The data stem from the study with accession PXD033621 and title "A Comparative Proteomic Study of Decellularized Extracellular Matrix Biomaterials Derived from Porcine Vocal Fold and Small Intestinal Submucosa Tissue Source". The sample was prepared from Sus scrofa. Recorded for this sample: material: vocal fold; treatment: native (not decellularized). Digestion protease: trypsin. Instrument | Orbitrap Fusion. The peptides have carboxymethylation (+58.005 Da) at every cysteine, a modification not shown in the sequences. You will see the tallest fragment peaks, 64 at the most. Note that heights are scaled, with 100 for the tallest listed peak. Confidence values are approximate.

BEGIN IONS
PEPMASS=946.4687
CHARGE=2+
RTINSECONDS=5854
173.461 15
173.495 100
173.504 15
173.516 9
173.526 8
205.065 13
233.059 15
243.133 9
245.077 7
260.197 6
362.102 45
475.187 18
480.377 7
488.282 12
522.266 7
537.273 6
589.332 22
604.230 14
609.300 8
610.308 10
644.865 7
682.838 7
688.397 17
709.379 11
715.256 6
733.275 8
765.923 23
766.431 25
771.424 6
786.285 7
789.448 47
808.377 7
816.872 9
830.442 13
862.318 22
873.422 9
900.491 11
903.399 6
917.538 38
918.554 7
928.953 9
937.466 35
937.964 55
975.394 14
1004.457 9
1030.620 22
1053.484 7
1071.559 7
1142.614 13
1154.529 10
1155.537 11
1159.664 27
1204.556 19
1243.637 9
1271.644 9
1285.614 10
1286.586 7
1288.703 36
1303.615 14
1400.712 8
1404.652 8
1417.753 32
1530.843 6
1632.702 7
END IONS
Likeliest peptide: CAELEEELKTVTNNLK, 0.99
Mass error: -0.9 ppm | Backbone bonds with an ion: 13 of 15 | Observed mass: 1890.923 Da | Order not fixed by the main ion series: C1-A2
Peak identities:
937.964 precursor-NH3++
789.448 y7
362.102 b3
917.538 y8
1288.703 y11
937.466 precursor-H2O++
1417.753 y12
1159.664 y10
766.431 y13++ iso1
765.923 y13++
862.318 b7
1030.620 y9
589.332 y5
1204.556 b10
475.187 b4
688.397 y6
233.059 b2
604.230 b5
975.394 b8
1303.615 b11
830.442 y14++
205.065 a2
488.282 y4
709.379 y12++
1285.614 b11-H2O
243.133 int(EL)
873.422 b15++
816.872 b14++
1404.652 b12
733.275 b6
1400.712 y12-NH3
1286.586 b11-NH3
644.865 y11++
808.377 b14-NH3++
1530.843 y13
260.197 y2
771.424 y7-H2O
715.256 b6-H2O